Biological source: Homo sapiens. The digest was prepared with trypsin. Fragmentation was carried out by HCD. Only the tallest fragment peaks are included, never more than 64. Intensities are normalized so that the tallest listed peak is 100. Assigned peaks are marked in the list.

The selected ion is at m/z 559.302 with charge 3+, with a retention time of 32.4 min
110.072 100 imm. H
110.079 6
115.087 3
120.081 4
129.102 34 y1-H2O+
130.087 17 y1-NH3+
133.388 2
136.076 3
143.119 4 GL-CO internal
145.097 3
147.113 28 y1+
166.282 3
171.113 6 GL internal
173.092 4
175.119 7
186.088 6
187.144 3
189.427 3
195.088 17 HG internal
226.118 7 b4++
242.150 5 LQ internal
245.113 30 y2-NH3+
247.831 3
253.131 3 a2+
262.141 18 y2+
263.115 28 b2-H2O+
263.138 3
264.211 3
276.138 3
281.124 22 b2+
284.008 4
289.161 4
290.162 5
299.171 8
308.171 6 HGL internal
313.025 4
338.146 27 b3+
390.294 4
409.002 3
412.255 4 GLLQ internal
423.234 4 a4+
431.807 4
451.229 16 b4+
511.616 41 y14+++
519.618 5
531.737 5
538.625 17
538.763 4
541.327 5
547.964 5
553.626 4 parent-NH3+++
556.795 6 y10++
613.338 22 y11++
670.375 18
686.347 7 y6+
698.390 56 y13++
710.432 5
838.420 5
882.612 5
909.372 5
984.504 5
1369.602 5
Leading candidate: (ac)-THGLLQAARPQAQDK
Probability: 99%
Other contenders: n/a
Mods: acetylation on the N-terminus
Formula: C71H118N24O23
Calculated mass: 1674.8802 Da
Intensity explained: 73%
Bonds covered: 8 of 14
Precursor neutral mass: 1674.884 Da